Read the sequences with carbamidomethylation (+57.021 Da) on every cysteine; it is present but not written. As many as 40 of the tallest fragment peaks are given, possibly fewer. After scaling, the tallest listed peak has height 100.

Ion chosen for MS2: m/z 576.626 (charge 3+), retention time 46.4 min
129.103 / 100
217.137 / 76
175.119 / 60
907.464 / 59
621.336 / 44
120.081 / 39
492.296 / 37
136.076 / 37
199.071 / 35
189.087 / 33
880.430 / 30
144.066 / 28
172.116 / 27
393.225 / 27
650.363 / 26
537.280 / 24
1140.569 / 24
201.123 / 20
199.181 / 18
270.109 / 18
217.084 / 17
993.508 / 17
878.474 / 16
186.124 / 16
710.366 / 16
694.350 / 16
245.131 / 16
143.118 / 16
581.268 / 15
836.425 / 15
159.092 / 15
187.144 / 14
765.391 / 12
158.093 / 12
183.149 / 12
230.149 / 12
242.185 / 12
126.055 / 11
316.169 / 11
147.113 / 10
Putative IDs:
1) DTAATKFDGTVEVAFR (prob. 99%)
Share of listed intensity explained: 36%
Bond coverage: 8 of 15
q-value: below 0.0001
Protein: Large ribosomal subunit protein uL1 (rplA, A0ABY6I9X2)
Protein's organism: Streptomyces peucetius
Neutral mass: 1726.856 Da
Residues the ladder does not order: D1-T2, A3-K6, G9-V11, A14-F15
Peak annotations:
ion	m/z
imm F	120.081
y1-17	158.093
y1	175.119
a2	189.087
b2-18	199.071
b2	217.084
b3-18	270.109
y3	393.225
y4	492.296
y5	621.336
y8	878.474
y9	993.508
y10	1140.569

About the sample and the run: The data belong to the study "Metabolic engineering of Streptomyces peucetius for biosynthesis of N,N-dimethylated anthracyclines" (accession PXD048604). Sample origin: Streptomyces peucetius subsp. caesius. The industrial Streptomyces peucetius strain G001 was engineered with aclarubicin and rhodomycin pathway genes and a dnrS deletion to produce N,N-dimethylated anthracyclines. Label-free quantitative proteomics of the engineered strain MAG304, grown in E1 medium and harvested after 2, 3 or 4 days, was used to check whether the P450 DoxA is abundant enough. Proteins were subjected to digestion with trypsin. Spectra from Q Exactive HF, fragmentation method HCD.